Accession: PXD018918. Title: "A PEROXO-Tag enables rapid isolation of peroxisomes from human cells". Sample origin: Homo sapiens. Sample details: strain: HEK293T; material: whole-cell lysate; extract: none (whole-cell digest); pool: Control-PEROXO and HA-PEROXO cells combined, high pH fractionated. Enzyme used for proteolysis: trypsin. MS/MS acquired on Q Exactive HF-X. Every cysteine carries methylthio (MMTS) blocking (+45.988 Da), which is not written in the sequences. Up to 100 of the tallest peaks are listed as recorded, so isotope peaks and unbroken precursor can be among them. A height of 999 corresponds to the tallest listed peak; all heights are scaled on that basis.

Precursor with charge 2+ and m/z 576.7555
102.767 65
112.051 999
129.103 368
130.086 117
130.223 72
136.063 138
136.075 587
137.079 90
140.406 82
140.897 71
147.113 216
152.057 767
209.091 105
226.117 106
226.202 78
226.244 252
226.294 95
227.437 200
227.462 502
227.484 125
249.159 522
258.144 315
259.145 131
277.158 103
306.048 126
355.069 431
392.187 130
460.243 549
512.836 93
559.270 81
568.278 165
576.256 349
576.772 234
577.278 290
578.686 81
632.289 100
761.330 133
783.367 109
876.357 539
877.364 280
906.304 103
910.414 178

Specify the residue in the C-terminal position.
The residue is lysine (K).

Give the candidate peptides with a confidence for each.
LYDEGDPSEK (confident)

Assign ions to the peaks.
y1 +K = 147.113; y4 +PSE = 460.243; y6 +GD = 632.289; y7 +E = 761.330; y8 +D = 876.357; b2 +LY = 277.158; b3 +D = 392.187; y1-H2O = 129.103; y1-NH3 = 130.086; y2-H2O = 258.144; a2 = 249.159; immonium Y = 136.075; immonium Y iso1 = 137.079; y2-H2O iso1 = 259.145; y8 iso1 = 877.364

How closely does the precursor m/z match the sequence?
The computed m/z is 576.7564; the error is therefore -1.6 ppm.

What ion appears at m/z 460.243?
It is y4 at m/z 460.243: the last 4 residues (PSEK), charge 1+.

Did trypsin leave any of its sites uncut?
It has none.

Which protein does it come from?
Nucleus accumbens-associated protein 1 (NACC1, Q96RE7), residues 359 to 368.